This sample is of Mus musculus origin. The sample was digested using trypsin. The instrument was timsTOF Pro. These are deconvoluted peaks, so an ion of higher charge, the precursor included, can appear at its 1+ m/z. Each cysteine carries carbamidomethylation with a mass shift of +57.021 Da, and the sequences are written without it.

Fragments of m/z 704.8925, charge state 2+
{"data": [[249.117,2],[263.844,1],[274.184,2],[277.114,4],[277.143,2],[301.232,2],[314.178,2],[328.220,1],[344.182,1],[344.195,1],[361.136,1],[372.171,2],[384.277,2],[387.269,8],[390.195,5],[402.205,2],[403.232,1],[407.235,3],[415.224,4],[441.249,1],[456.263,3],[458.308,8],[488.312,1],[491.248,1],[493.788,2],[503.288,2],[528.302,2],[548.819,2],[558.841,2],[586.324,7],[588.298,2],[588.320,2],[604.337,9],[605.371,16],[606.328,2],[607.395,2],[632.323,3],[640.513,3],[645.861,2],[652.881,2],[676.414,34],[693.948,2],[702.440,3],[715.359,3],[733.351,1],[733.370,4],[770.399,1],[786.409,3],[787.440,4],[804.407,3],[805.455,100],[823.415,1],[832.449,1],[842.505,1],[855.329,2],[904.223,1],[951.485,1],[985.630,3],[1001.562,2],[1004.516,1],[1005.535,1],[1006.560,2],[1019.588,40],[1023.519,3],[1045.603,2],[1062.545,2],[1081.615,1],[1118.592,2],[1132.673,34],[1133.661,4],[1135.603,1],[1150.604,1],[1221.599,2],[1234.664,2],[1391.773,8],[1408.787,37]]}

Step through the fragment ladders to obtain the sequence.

The uncharged mass of the precursor at m/z 704.8925 (2+) is 1407.770 Da.

y ions: C-terminus first, starting mass water plus a proton (19.018):
y2 274.184: +255.166 = possibly R + V (order not shown)
y3 387.269: +113.085 = L/I
y4 458.308: +71.039 = A
y5 605.371: +147.063 = F
y6 676.414: +71.043 = A
y7 805.455: +129.041 = E
y 1019.588: +214.133 = possibly L/I + T (order not shown)
y 1132.673: +113.085 = L/I
Going from the last y ion to the whole peptide (MH+): 276.10 = possibly E + F (order not shown)

The b series goes from the N-terminus, and its starting value is a proton (1.007):
b2 277.114: +276.107 = possibly E + F (order not shown)
b3 390.195: +113.081 = L/I
b 604.337: +214.142 = possibly L/I + T (order not shown)
b 733.370: +129.033 = E
b 804.407: +71.037 = A
b 951.485: +147.078 = F
b 1135.603: +184.118 = possibly A + L/I (order not shown)
b 1234.664: +99.061 = V
From the end of the b ladder to the whole peptide (MH+, less water): 156.10 = R

The steps fix (276.107 Da)L(214.142 Da)EAFALVR, where a mass stands for residues that they leave open. Read L as L or I.

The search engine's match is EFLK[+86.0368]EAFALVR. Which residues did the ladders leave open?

The gap of 276.107 is EF, calculated 276.111.
The gap of 214.142 is K[+86.0368], calculated 214.132.
Peptide mass: 1407.776 Da (calculated).

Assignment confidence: high
Peak annotations:
y2: 274.184
y3: 387.269
y4: 458.308
y5: 605.371
y6: 676.414
y7: 805.455
y7(2+): 403.232
y8: 1019.588
y9: 1132.673
b2: 277.114
b3: 390.195
b4: 604.337
b5: 733.370
b6: 804.407
b7: 951.485
b9: 1135.603
b10: 1234.664
y7-H2O: 787.440
y8-H2O: 1001.562
b4-H2O: 586.324
b5-H2O: 715.359
b6-H2O: 786.409
b8-H2O: 1004.516
b9-NH3: 1118.592
parent: 1408.787
int(LK[+86.0368]): 328.220
int(K[+86.0368]E): 344.182
int(LK[+86.0368]EA): 528.302